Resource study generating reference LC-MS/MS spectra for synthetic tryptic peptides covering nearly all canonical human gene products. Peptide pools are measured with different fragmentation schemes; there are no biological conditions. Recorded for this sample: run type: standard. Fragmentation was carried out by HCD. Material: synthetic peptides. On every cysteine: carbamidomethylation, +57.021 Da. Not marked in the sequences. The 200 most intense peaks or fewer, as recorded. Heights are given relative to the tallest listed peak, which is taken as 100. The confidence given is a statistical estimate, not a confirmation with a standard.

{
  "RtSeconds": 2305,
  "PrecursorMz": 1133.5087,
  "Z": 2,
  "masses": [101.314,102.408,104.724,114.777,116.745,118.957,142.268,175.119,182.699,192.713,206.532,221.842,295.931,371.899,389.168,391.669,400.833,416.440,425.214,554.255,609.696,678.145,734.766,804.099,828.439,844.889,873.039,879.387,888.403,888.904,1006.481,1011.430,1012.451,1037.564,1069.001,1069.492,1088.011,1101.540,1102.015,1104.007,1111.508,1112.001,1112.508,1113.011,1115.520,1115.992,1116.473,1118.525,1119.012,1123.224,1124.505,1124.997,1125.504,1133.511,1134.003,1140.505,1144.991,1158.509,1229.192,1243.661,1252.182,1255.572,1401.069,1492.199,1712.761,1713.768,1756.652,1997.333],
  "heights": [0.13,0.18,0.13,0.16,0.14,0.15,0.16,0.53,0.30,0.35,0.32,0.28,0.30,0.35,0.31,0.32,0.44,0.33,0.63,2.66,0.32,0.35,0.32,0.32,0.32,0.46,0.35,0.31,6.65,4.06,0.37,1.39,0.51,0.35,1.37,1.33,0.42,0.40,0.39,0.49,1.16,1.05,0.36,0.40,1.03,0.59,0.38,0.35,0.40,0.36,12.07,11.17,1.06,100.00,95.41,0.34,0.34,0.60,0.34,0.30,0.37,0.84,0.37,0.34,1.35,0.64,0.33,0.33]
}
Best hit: EFVDSCRLTFPTSGDEYSR
Est. probability: 90%
Modifications: only the fixed ones
Molecular formula: C97H144N26O35S
Precursor mass error: +0.9 ppm
Backbone bonds with an ion: 8 of 18
Order taken from the database: F2-D4, C6-T9, P11-D15, Y17-S18
Matched peaks:
y1	175.119
y3	425.214
y4	554.255
y9	1011.430
y10	1158.509
y14^2+	844.889
y15^2+	888.403
y18^2+	1069.001
b10	1255.572
b15	1712.761
y10-H2O	1140.505
y15-H2O^2+	879.387
precursor-H2O^2+	1124.505
precursor^2+	1133.511
y15^2+ M+1	888.904
precursor-H2O^2+ M+1	1124.997
precursor-H2O^2+ M+2	1125.504
b15 M+1	1713.768